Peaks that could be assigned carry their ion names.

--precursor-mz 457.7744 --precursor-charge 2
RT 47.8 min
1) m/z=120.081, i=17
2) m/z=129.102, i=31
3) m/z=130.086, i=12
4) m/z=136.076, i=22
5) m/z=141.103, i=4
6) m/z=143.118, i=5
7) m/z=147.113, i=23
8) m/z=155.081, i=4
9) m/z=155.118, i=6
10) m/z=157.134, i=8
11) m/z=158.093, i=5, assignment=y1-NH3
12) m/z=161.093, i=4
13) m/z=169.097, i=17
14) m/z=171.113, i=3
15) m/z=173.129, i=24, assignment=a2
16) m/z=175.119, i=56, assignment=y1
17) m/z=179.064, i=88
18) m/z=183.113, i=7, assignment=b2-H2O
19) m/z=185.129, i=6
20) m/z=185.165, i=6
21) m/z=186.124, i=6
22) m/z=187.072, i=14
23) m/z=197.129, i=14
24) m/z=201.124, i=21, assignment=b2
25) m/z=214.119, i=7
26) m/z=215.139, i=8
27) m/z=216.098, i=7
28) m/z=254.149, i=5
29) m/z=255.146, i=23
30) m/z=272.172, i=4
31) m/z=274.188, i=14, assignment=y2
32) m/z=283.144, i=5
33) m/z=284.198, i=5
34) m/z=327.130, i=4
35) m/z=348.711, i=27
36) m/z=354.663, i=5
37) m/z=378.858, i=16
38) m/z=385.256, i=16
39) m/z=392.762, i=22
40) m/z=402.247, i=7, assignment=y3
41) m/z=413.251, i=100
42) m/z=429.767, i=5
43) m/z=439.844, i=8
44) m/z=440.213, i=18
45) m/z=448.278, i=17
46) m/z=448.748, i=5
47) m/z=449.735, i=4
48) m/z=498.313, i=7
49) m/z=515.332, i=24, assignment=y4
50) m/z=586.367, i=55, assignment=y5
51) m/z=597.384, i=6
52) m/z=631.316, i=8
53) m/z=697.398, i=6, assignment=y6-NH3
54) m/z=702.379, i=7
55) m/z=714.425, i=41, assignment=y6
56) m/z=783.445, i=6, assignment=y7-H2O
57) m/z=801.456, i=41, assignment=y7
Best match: LSQALQVR
Estimated confidence: almost certain, 99%
Other possibilities: nothing close
Modifications: none | Monoisotopic mass: 913.5345 Da | Cleavages seen: 7 of 7 | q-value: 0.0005 | From protein: Rab GTPase-binding effector protein 2 (RABEP2, Q9H5N1) | Location: 531-538 | Organism: Homo sapiens | Measured neutral mass: 913.534 Da | Residues whose order the peaks leave open: none

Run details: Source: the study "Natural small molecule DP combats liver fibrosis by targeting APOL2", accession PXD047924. Sampled organism(s): Homo sapiens. Experimental condition: strain: LX-2; material: hepatic stellate cell lysate (in vitro labeling); comparison: 10 µM DP-PT probe versus no-probe control. The sample was digested using trypsin. The instrument was Q Exactive, and the fragmentation method was HCD.